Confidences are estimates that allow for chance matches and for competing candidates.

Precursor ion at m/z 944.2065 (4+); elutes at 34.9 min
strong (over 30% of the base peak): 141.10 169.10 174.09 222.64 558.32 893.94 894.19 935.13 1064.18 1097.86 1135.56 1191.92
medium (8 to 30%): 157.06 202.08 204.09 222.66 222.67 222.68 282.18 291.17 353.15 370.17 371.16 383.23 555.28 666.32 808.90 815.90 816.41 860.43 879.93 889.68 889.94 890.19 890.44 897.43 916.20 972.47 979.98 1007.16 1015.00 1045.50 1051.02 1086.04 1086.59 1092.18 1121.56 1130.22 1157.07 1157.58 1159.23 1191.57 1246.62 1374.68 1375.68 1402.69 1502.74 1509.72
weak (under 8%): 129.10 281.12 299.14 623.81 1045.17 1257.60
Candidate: NSPALTGN[Deamidated]SQPQHQAAAAAAQQQQQC[Carbamidomethyl]GGGGATKPAVSGK
Est. probability: 35%
Also possible: NSPALTGNSQPQ[Deamidated]HQAAAAAAQQQQQC[Carbamidomethyl]GGGGATKPAVSGK, 25%; NSPALTGNSQPQHQ[Deamidated]AAAAAAQQQQQC[Carbamidomethyl]GGGGATKPAVSGK, 20%; NSPALTGNSQ[Deamidated]PQHQAAAAAAQQQQQC[Carbamidomethyl]GGGGATKPAVSGK, 15%
Organism: Homo sapiens; Observed mass: 3772.797 Da
Marked peaks, taking the likeliest candidate:
| m/z | ion |
|---|---|
| 291.17 | y3+ |
| 558.32 | y6+ |
| 1086.59 | y13+ |
| 1246.62 | y14+ |
| 623.81 | y14++ |
| 1374.68 | y15+ |
| 1502.74 | y16+ |
| 815.90 | y17++ |
| 879.93 | y18++ |
| 1015.00 | y21++ |
| 1086.04 | y23++ |
| 1121.56 | y24++ |
| 1157.07 | y25++ |
| 935.13 | y29+++ |
| 1509.72 | y31++ |
| 1045.17 | y32+++ |
| 1064.18 | y33+++ |
| 1097.86 | y34+++ |
| 1135.56 | y35+++ |
| 1159.23 | y36+++ |
| 1191.57 | y37+++ |
| 893.94 | y37++++ |
| 202.08 | b2+ |
| 299.14 | b3+ |
| 370.17 | b4+ |
| 129.10 | y1-H2O+ |
| 281.12 | b3-H2O+ |
| 353.15 | b4-NH3+ |
| 174.09 | a2+ |
| 141.10 | int(PA-CO) |
| 169.10 | int(PA) |
| 282.18 | int(PAL) |
| 383.23 | int(PALT) |
| 555.28 | int(PALTGN[Deamidated]) |
| 816.41 | y17++ isotope |
| 894.19 | y37++++ isotope |
| 1045.50 | y32+++ isotope |
| 1375.68 | y15+ isotope |

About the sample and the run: Sample from Homo sapiens. Recorded for this sample: material: bladder tissue; method: LC-MS/MS, Q Exactive HF. Fragmented by HCD.